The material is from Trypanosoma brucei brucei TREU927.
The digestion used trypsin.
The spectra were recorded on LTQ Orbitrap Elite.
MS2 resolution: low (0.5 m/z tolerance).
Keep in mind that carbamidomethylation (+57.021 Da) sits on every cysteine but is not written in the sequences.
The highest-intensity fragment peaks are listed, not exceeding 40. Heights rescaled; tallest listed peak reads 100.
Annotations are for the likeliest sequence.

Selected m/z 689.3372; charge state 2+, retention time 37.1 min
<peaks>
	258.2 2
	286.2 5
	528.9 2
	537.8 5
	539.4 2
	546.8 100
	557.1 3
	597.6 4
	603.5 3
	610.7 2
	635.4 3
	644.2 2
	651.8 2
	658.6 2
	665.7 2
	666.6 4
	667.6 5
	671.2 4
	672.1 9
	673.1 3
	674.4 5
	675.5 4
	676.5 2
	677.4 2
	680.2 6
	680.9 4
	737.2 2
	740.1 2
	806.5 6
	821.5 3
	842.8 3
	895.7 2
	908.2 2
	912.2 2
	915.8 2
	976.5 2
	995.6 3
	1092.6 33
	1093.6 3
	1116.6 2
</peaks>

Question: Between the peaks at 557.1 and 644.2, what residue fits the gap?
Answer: The spacing of 87.1 matches serine (S), whose residue mass is 87.0.

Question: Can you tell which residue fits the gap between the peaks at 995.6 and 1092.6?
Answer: Measured gap 97.0 versus residue mass 97.1: a match to proline (P).

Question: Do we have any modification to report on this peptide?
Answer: No modifications to list.

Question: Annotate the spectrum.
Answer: 635.4 y5; 821.5 y7; 995.6 y9; 1092.6 y10; 546.8 y10 2+; 603.5 y11 2+; 286.2 b3; 557.1 b6; 644.2 b7; 1116.6 b11; 539.4 b6-H2O; 1093.6 y10 13C

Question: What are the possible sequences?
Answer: DGIPSSSVEMLSR, probability 0.99

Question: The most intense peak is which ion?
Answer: The peak at m/z 546.8 is the ion y10 2+, which here means the last 10 residues (PSSSVEMLSR), charge 2+.

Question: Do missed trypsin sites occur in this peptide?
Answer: Missed sites: 0.

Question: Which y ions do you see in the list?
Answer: y5, y7, y9, y10 and y11.

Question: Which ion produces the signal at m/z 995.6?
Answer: Assignment for m/z 995.6: y9, i.e. the last 9 residues (SSSVEMLSR), charge 1+.